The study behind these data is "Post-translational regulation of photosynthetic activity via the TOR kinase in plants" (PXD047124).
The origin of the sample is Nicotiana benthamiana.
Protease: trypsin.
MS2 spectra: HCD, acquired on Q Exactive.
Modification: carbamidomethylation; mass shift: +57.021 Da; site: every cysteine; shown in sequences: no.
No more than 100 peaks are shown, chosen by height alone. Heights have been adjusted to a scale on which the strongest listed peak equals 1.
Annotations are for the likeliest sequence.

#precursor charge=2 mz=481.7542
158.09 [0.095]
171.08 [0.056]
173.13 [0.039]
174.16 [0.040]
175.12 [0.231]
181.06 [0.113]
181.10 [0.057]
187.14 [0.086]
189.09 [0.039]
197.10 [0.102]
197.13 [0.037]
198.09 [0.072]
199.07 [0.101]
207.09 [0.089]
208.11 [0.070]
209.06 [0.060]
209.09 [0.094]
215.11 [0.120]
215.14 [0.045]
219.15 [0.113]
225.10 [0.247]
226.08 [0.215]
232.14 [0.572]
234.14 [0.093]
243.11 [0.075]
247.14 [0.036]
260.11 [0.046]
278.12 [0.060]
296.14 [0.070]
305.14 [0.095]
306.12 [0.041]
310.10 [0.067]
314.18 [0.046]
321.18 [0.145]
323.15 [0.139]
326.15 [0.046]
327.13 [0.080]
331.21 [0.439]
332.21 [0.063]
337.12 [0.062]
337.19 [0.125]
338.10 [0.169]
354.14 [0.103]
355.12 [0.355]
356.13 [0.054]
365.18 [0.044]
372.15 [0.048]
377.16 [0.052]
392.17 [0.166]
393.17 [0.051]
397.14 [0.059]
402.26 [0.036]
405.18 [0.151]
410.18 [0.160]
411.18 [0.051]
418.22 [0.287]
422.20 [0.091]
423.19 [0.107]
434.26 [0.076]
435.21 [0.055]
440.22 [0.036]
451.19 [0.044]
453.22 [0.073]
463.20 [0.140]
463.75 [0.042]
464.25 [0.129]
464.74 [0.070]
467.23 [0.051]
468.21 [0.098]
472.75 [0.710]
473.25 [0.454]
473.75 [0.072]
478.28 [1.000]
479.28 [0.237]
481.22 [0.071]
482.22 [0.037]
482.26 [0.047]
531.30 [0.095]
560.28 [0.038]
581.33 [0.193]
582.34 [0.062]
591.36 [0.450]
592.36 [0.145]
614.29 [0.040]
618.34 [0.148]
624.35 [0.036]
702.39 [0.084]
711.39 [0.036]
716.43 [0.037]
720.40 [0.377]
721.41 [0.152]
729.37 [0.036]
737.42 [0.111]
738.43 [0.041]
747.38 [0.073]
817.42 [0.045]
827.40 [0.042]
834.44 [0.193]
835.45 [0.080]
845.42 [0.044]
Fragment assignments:
ion	m/z
y1-17	158.09
y1	175.12
a2	215.11
internal FV-28	219.15
b2-18	225.10
b2-17	226.08
y2	232.14
b2	243.11
internal FV	247.14
y3-17	314.18
y3	331.21
y3 iso1	332.21
b3-18	354.14
b3-17	355.12
b3-17 iso1	356.13
b3	372.15
b4-18	467.23
b4-17	468.21
p-18^2+	472.75
p-18^2+ iso1	473.25
y4	478.28
y4 iso1	479.28
y5	591.36
y5 iso1	592.36
b5-18	614.29
y6-18	702.39
y6	720.40
y6 iso1	721.41
y7-17	817.42
y7	834.44
y7 iso1	835.45
Best match: QNELFVGR, almost certain, 99%
Modifications: none | Residues whose order the peaks leave open: none
Looks chimeric with: ESESLWGR [z=2] - y3 418.22, y4 531.30, y5 618.34, y6 747.38